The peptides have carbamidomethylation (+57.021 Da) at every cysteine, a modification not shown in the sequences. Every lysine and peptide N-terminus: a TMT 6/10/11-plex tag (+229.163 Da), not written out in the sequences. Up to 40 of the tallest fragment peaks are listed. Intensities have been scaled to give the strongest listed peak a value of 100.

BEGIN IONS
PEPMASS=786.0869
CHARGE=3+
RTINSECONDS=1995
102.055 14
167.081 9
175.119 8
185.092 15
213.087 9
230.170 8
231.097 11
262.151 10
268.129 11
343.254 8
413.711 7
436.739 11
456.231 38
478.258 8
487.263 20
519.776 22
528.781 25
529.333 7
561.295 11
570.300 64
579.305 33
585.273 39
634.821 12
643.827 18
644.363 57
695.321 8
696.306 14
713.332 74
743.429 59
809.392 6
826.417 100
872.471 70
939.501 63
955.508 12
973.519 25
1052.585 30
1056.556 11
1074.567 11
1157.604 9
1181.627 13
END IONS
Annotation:
m/z 175.119: y1
m/z 262.151: y2
m/z 456.231: y4
m/z 585.273: y5
m/z 713.332: y6
m/z 826.417: y7
m/z 413.711: y7++
m/z 939.501: y8
m/z 1052.585: y9
m/z 1181.627: y10
m/z 343.254: b1
m/z 529.333: b2
m/z 644.363: b3
m/z 743.429: b4
m/z 872.471: b5
m/z 973.519: b6
m/z 1074.567: b7
m/z 695.321: y6-H2O
m/z 696.306: y6-NH3
m/z 809.392: y7-NH3
m/z 955.508: b6-H2O
m/z 1056.556: b7-H2O
m/z 1157.604: b8-H2O
m/z 213.087: internal ET-H2O
m/z 231.097: internal ET
m/z 102.055: imm E
m/z 230.170: whole tag
Proposed peptides:
1. LWDVETTTELLLQEGHSR | 90%
Mods: only the fixed ones
Chemical formula: C101[13C]4H167N26[15N]O34
Calculated monoisotopic mass: 2355.2273 Da
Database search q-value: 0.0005
Taxon: Chaetomium thermophilum
Order not shown by the fragments: G15-H16

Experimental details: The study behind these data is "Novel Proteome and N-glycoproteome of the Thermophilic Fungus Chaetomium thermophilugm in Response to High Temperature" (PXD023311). Organism: Thermochaetoides thermophila. Sample details: strain: CGMCC 3.17990; material: mycelium; medium: CCM medium; time: 3 days growth; temperature: 30, 50 and 55 °C mixed in one TMT set; fraction: 16. Proteins were cut into peptides with trypsin. Spectra were recorded on Q Exactive Plus using HCD fragmentation.